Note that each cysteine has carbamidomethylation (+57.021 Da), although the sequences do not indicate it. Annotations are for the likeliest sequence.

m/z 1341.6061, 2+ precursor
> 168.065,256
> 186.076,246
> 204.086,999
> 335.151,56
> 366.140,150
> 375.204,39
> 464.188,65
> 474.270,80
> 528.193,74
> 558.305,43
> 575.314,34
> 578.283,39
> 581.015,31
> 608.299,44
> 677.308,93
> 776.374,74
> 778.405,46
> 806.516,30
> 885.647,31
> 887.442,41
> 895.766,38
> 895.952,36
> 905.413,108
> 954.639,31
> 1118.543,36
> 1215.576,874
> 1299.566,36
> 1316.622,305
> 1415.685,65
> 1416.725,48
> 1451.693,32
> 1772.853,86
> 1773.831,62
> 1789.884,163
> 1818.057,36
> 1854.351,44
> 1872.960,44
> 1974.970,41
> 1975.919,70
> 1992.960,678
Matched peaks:
y2	335.151
y3	464.188
y5	677.308
y6	776.374
y7	905.413
y9	1118.543
y10	1215.576
y10²⁺	608.299
y11	1316.622
y12	1415.685
b3	375.204
b4	474.270
b5	575.314
oxonium HexNAc-2H2O	168.065
oxonium HexNAc-H2O	186.076
oxonium HexNAc	204.086
oxonium HexHexNAc	366.140
oxonium Hex2HexNAc	528.193
Y0	1789.884
Y1	1992.960
Possible identities: {"FLN[+892.3172]VTPNVEVNVECR": "probable, 90%"}
PTMs: an N-glycan of composition HexNAc2Hex3 on N3
Elemental formula: C111H180N24O50S
Backbone bonds with an ion: 9 of 14
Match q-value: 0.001
Species: Homo sapiens
Precursor neutral mass: 2681.198 Da
Order taken from the database: F1-N3, N7-V8, N11-V12, C14-R15

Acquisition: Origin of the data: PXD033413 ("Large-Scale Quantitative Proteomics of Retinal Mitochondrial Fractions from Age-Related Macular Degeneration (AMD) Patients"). The sample under study is from Homo sapiens. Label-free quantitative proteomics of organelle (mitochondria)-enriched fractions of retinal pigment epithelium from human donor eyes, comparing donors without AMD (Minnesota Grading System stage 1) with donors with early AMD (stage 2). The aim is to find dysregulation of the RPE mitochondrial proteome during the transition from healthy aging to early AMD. Recorded for this sample: material: retinal pigment epithelium, organelle-enriched fraction; clinical group: early AMD (Minnesota Grading System stage 2). Digestion: trypsin. Note that the instrument was Orbitrap Fusion Lumos.